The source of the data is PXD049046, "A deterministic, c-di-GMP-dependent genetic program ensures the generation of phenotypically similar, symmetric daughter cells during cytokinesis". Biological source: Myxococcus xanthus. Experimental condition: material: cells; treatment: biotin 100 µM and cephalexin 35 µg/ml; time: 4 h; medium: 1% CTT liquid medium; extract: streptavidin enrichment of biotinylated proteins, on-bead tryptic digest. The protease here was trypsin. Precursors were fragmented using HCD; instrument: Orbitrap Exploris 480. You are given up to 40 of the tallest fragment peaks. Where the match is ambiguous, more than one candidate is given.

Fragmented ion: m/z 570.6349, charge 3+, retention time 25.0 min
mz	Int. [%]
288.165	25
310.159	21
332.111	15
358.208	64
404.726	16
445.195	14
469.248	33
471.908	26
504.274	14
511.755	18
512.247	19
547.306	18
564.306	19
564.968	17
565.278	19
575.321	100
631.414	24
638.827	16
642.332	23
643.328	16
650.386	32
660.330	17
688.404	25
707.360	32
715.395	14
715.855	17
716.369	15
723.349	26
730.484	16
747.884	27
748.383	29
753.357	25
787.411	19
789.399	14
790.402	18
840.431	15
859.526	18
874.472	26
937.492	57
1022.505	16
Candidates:
#1 SKTDDLLPFKDGAFR [fairly high, 90%]
Modified residues: none; Formula: C77H120N20O24; Precursor error: +2.6 ppm; Intensity explained: 27%; Bonds covered: 5 of 14; Order not shown by the fragments: S1-K2, T3-L6, F9-K10, D11-R15
Marked peaks: 565.278 = y5, 840.431 = y7, 937.492 = y8, 469.248 = y8^2+, 747.884 = y13^2+, 660.330 = b6, 564.306 = b10-H2O^2+, 564.968 = parent-NH3^3+, 332.111 = int TDD, 445.195 = int TDDL, 748.383 = y13^2+ M+1